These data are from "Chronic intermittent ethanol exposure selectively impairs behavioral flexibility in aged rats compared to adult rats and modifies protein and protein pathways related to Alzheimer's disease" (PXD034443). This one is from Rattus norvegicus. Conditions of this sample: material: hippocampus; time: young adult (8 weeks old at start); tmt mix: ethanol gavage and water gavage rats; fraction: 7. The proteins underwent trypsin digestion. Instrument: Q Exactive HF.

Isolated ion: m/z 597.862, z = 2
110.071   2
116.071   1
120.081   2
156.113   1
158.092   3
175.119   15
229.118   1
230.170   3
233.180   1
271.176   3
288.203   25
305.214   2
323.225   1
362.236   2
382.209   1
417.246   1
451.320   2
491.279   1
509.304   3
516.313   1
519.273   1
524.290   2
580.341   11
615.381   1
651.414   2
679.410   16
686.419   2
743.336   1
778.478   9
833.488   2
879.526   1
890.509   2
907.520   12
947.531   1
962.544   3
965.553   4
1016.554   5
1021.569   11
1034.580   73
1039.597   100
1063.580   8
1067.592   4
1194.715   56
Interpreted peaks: 175.119 [y1], 288.203 [y2], 417.246 [y3], 516.313 [y4], 615.381 [y5], 686.419 [y6], 833.488 [y7], 362.236 [b1], 509.304 [b2], 580.341 [b3], 679.410 [b4], 778.478 [b5], 907.520 [b6], 158.092 [y1-NH3], 271.176 [y2-NH3], 651.414 [a4], 879.526 [a6], 1194.715 [prec], 120.081 [F immonium], 305.214 [cleaved tag]
Best candidate: [TMTpro]-GFAVVEIR
Probability: 99%
Elemental formula: C49[13C]7H92N12[15N]2O14 | Cleavages seen: 7 of 7 | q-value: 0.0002 | Order not shown by the fragments: none